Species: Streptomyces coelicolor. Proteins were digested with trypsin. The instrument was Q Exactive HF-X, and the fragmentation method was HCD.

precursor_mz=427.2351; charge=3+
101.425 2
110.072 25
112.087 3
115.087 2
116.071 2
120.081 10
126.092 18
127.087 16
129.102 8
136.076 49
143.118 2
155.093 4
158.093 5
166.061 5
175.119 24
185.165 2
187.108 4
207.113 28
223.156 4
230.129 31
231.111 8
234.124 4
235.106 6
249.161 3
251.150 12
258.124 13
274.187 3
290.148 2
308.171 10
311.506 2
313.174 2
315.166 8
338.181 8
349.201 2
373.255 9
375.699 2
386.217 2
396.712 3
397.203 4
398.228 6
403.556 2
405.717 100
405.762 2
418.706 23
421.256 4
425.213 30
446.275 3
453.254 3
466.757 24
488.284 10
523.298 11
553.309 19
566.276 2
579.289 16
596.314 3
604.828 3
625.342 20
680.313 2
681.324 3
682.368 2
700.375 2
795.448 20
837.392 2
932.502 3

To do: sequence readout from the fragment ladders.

The uncharged mass of the precursor at m/z 427.2351 (3+) is 1278.683 Da.

For the y series, read from the C-terminus and start from water plus a proton (19.018):
y1 175.119: +156.101 = R
y2 274.187: +99.068 = V
y3 373.255: +99.068 = V
y4 488.284: +115.029 = D
y5 625.342: +137.058 = H
y? 795.448: +170.106 = a gap that may be A + V, or G + L/I (this step gives no order)
y? 932.502: +137.054 = H
From: last y ion; to: whole peptide (MH+); difference: 347.19 = a gap, left open

That gives [347.19]H[170.106]HDVVR; these steps do not settle the rest.

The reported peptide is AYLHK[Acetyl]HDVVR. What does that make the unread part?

347.19 = AYL (calculated 347.185)
170.106 = K[Acetyl] (calculated 170.106)
Calculated mass 1278.683 Da; observed 1278.683 Da.

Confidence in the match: 99%
Fragment ions: 175.12 y1 | 274.19 y2 | 373.26 y3 | 488.28 y4 | 625.34 y5 | 313.17 y5++ | 795.45 y6 | 398.23 y6++ | 932.50 y7 | 466.76 y7++ | 311.51 y7+++ | 523.30 y8++ | 349.20 y8+++ | 604.83 y9++ | 403.56 y9+++ | 235.11 b2 | 396.71 b6++ | 158.09 y1-NH3 | 596.31 y9-NH3++ | 234.12 b4-H2O++ | 207.11 a2 | 421.26 int LHK[Acetyl] | 110.07 imm(H) | 112.09 imm(R-NH3) | 126.09 imm(K(ac)-NH3) | 136.08 imm(Y) | 143.12 imm(K(ac))